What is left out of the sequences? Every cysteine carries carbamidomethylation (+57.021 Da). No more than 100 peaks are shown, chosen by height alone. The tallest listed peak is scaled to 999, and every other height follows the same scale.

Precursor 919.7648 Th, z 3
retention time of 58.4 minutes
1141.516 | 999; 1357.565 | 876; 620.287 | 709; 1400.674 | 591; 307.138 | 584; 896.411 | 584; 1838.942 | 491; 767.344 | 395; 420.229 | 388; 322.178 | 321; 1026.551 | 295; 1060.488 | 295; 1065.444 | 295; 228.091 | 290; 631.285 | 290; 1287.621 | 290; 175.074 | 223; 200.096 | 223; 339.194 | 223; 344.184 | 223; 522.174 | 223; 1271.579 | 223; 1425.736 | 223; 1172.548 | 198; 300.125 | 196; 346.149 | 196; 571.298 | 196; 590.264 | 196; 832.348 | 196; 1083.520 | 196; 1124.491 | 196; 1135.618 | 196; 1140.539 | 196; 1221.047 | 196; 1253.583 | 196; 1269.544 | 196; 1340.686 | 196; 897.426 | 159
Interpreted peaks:
m/z 307.138: y2
m/z 420.229: y3
m/z 896.411: y7
m/z 1141.516: y9
m/z 1357.565: y11
m/z 1221.047: y21(2+)
m/z 175.074: b2
m/z 1083.520: b11
m/z 1140.539: b12
m/z 1287.621: b13
m/z 1400.674: b14
m/z 1124.491: y9-NH3
m/z 1060.488: b20-H2O(2+)
Best candidate: SSAAQAIHPGYGFLSENMEFAELCK 0.90
Modifications: only the fixed ones; Mass error: +5.5 ppm; Precursor neutral mass: 2756.273 Da; Order not shown by the fragments: Q5-Y11, S15-E16, N17-M18, E19-E22, C24-K25

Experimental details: Taxon: Mus musculus. Digest: trypsin. The experiment used TripleTOF 5600 as its mass spectrometer.